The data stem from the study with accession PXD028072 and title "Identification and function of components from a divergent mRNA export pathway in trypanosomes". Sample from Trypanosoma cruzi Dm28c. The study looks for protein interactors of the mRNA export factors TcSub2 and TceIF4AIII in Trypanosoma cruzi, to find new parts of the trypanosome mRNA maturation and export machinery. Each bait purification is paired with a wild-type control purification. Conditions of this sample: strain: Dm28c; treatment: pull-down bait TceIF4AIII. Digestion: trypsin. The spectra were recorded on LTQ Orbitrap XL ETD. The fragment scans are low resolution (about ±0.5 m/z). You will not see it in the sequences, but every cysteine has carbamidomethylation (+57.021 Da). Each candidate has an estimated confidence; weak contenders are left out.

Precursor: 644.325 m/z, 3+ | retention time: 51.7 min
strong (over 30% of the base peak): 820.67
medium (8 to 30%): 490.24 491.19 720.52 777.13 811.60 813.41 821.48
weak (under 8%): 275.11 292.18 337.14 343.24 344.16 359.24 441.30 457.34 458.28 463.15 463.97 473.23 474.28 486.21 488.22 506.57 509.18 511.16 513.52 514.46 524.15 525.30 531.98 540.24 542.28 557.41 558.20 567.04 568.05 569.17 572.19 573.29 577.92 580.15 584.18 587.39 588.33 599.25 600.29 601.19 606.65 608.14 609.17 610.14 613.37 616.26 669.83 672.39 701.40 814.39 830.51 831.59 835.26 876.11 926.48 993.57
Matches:
  YQSLTNQAVLGDESHLR (prob. 0.99)
PTMs: none; Elemental formula: C82H131N25O29; Bond coverage: 5 of 16; Measured neutral mass: 1929.953 Da; Order not shown by the fragments: Y1-Q2, T5-V9, G11-R17
Marked peaks:
m/z 813.41: y7
m/z 926.48: y8
m/z 720.52: y13++
m/z 777.13: y14++
m/z 820.67: y15++
m/z 292.18: b2
m/z 811.60: y15-H2O++
m/z 814.39: y7 isotope